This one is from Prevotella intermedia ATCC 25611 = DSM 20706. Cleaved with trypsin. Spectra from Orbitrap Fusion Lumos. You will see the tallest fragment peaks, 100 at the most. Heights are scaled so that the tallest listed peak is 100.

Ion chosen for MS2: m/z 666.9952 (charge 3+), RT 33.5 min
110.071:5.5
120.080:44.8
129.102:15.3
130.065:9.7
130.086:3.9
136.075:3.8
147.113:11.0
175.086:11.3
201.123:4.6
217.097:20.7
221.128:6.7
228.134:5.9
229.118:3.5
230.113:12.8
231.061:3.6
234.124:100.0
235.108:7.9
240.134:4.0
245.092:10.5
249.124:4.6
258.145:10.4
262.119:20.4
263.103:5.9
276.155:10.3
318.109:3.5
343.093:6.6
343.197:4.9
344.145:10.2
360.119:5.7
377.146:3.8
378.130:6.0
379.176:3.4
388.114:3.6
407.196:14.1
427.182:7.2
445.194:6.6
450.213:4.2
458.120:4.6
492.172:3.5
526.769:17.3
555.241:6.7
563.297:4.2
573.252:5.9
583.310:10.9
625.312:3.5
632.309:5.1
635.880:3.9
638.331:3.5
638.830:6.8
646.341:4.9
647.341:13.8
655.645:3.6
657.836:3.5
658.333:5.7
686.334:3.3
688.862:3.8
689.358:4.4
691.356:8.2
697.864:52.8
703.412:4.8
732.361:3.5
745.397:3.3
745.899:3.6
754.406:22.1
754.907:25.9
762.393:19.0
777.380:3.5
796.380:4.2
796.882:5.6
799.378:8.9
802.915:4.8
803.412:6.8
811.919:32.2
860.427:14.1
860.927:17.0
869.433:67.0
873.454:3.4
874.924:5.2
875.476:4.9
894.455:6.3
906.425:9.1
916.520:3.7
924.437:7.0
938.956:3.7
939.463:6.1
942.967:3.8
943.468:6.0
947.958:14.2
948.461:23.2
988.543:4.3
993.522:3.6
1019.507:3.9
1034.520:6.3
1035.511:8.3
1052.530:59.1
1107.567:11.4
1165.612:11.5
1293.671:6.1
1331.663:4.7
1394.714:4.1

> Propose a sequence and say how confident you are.
NFDDLTQIPRPTGHMEK
Confidence in the match: 0.99

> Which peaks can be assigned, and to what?
a2	234.12
y15++	869.43
y9	1052.53
y12++	697.86
imm F	120.08
y14++	811.92
y13++ isotope	754.91
y13++	754.41
b2	262.12
y9++	526.77
y15-NH3++	860.93
y1-H2O	129.10
y15-H2O++	860.43
y3	407.20
y11++	647.34
internal TQ	230.11
y10	1165.61
y1	147.11
y10++	583.31
b2-NH3	245.09
y2-H2O	258.15
y2	276.16
internal DDL	344.15
y7	799.38
y9-NH3	1035.51
internal FD-CO	235.11
y11-NH3++	638.83
y14-NH3++	803.41
internal DDLT	445.19
y9-H2O	1034.52
y11	1293.67
internal FDD	378.13
y16++ isotope	943.47
internal FD	263.10
b3-NH3	360.12
imm H	110.07
internal PRPTGH	646.34
internal LTQ	343.20
y14-H2O++	802.92
internal DL-CO	201.12
y12-H2O++ isotope	689.36
y12	1394.71
y1-NH3	130.09
y12-H2O++	688.86
b3	377.15
y16++	942.97
y13-NH3++	745.90
internal DD	231.06
internal DL	229.12
b4	492.17
y11-H2O++	638.33
y13-H2O++	745.40
Probably co-isolated: GSADQIAQLAGM[Oxidation]R (2+), giving y3 379.18, y4 450.21, y5 563.30, y6 691.36, y7 762.39, y8 875.48